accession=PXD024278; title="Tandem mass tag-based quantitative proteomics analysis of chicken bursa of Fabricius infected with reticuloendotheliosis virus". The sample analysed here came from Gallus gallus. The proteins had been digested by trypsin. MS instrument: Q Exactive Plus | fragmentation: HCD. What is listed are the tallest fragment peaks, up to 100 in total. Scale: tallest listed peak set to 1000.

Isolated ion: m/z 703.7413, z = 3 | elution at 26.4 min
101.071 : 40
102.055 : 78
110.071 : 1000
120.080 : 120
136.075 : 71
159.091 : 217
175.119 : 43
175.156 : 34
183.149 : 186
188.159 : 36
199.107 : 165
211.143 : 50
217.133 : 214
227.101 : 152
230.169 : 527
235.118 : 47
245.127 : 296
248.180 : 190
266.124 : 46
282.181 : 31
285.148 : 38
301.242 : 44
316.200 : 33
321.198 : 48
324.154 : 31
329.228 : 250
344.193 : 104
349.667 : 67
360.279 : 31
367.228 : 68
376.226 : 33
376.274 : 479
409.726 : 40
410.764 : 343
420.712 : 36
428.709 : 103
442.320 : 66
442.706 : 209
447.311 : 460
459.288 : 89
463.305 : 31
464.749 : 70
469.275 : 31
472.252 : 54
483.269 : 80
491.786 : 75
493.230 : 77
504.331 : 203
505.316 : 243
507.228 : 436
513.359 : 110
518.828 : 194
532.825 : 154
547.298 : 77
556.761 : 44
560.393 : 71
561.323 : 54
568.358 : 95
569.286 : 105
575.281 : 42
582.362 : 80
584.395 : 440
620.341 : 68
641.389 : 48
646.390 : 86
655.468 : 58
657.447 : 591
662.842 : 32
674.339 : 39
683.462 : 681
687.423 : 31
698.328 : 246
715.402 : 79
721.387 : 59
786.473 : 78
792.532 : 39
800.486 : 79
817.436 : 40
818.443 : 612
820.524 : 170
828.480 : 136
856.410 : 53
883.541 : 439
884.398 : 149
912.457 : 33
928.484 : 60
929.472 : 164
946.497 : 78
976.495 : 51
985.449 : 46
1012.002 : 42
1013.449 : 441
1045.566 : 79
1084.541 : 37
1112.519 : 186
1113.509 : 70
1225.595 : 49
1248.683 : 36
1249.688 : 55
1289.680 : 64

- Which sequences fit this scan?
  [TMT6plex]-VLAAVHPFVQPTDEK[TMT6plex] - near certain, 99%

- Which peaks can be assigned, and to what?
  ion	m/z
immonium Q	101.071
immonium E	102.055
immonium H	110.071
immonium F	120.080
tag ion	230.169
a1	301.242
PFV internal	344.193
y1	376.274
y5 2+	409.726
b6 2+	410.764
b2	442.320
b7 2+	459.288
y6-H2O 2+	464.749
PFVQ internal	472.252
y2	505.316
b3	513.359
b8 2+	532.825
b9 2+	582.362
b4	584.395
y3	620.341
b10 2+	646.390
a5	655.468
b5	683.462
y4	721.387
y5	818.443
b6	820.524
y6-H2O	928.484
y6-NH3	929.472
y6	946.497
y7	1045.566
y9	1289.680